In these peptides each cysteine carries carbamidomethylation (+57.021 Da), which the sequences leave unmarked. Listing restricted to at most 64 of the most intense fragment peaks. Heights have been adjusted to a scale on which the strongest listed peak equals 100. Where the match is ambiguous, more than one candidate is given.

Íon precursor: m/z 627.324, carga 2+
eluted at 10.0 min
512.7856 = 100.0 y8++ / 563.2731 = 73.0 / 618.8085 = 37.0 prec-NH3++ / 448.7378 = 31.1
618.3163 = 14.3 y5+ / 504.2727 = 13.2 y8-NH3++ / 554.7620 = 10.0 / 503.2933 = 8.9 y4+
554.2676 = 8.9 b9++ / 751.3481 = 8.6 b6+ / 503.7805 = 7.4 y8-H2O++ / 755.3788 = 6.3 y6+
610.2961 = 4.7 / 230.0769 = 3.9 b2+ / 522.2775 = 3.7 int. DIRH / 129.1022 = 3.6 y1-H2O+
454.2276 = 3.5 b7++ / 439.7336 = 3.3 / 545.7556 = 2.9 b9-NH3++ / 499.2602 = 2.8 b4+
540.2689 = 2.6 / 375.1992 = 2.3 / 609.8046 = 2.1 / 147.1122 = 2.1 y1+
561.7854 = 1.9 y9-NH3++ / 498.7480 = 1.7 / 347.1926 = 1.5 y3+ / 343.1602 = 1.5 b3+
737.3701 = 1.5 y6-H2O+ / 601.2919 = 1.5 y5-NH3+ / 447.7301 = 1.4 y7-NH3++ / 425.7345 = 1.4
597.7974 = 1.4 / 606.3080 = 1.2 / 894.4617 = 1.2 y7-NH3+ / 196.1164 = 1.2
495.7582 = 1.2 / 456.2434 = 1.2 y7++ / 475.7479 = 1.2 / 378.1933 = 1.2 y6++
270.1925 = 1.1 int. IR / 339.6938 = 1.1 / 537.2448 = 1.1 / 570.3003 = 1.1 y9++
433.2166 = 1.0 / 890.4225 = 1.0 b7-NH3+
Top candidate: NDIRHDRAEK
Confidence: probable, 90%
Alternative assignments: n/a
Modified residues: none | Chemical formula: C50H84N20O18 | Monoisotopic mass: 1252.6272 Da | Intensity explained: 63% | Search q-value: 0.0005 | Species: Trichoplusia ni | Precursor neutral mass: 1252.633 Da

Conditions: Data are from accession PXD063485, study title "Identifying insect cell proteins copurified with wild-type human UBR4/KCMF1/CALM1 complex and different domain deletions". Sample species: Trichoplusia ni. The sample: strain: High Five cells; material: purified recombinant human UBR4/KCMF1/CALM1 complex with copurified insect proteins; extract: HisTrap affinity and size-exclusion purification. Proteolysis was carried out with trypsin. Acquisition details: instrument Orbitrap Exploris 480, fragmentation HCD.